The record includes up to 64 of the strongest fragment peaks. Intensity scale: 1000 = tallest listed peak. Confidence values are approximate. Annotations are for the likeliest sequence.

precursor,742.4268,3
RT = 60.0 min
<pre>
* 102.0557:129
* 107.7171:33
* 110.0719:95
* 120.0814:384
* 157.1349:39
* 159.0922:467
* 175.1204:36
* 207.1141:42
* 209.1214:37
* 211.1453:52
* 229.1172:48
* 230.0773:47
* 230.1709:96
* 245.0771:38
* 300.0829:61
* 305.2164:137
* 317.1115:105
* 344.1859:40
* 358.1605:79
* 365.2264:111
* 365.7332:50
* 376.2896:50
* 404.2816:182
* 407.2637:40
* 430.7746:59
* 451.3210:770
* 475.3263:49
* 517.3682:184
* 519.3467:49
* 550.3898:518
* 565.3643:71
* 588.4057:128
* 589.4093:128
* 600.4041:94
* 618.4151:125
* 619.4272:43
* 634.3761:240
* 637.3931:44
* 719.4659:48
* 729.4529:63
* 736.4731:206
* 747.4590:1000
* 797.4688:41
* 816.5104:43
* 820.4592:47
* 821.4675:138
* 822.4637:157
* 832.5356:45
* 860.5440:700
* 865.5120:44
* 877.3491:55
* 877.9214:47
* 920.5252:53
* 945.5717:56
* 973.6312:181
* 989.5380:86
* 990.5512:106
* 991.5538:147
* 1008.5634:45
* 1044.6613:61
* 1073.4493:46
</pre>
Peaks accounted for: 451.3210 y(1) +K(tmtpro) | 550.3898 y(2) +V | 736.4731 y(3) +W | 865.5120 y(4) +E | 404.2816 b(1) +(tmtpro)-V | 517.3682 b(2) +L | 618.4151 b(3) +T | 747.4590 b(4) +E | 860.5440 b(5) +L | 973.6312 b(6) +L | 1044.6613 b(7) +A | 600.4041 b(3)-H2O | 729.4529 b(4)-H2O | 376.2896 a(1) | 719.4659 a(4) | 230.0773 int. ND | 245.0771 int. DE | 317.1115 int. SND | 102.0557 Imm-E | 159.0922 Imm-W | 305.2164 whole tag
Peptide call: (tmtpro)-VLTELLASNDEWVK(tmtpro)
Match confidence: strong, 90%
Could also be: n/a
Molecular formula: C89[13C]14H167N19[15N]4O30 | Mass error: -0.7 ppm | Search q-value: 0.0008 | Organism: Mus musculus | Neutral mass: 2224.259 Da

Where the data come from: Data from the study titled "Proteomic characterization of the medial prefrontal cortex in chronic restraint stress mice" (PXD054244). Species of origin: Mus musculus. The sample: material: medial prefrontal cortex. The proteins were cleaved with trypsin. Mass spectrometer used: Orbitrap Fusion Lumos.